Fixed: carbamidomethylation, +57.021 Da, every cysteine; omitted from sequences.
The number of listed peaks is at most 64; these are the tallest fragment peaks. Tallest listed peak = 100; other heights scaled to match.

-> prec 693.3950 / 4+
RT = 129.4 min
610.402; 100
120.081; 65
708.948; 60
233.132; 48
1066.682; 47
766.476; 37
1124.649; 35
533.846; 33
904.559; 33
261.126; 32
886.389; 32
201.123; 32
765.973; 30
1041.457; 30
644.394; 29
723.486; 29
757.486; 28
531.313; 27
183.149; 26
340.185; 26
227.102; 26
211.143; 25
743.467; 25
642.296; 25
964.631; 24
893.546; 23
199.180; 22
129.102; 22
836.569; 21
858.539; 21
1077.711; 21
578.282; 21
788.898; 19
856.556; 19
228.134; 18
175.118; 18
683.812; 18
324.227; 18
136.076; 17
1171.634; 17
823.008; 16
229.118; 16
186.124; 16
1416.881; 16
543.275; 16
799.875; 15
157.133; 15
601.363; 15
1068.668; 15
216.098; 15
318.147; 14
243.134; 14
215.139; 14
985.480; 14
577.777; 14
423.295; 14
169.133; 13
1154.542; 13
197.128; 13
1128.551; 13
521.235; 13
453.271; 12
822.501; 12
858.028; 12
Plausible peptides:
1) GKEIDIDDVAAINPELLQLLPLRPK: 99%
Explained intensity: 32% | Protein match: Kinesin-like protein KIF2C (Kif2c, Q922S8) | Residues: 50-74 | Order taken from the database: G1-K2, E3-D5, I6-V9, A11-I12, P14-L16, P21-K25
Fragment matches: {"610.402": "y5", "708.948": "y12^2", "766.476": "y13^2 M+1", "765.973": "y13^2", "723.486": "y6", "340.185": "internal PEL", "964.631": "y8", "893.546": "y16^2", "129.102": "y1-18", "836.569": "y7", "1077.711": "y9", "324.227": "internal LLP", "186.124": "b2", "1416.881": "y12", "543.275": "b5", "985.480": "b9", "453.271": "internal PELL", "858.028": "y15^2"}

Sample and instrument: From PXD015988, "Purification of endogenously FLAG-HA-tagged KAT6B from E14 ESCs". Source species: Mus musculus. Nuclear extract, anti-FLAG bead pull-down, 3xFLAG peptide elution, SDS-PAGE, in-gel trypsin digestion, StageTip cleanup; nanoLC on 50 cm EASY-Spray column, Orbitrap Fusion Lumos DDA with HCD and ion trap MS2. Sample details: strain: E14 embryonic stem cells; material: nuclear extract; genotype: endogenous N-terminal FLAG-HA-tagged Kat6b; treatment: FLAG affinity purification, bait KAT6B; extract: anti-FLAG pull-down eluate, in-gel trypsin digest. Digest: trypsin. Mass spectrometer Orbitrap Fusion Lumos, fragmentation HCD.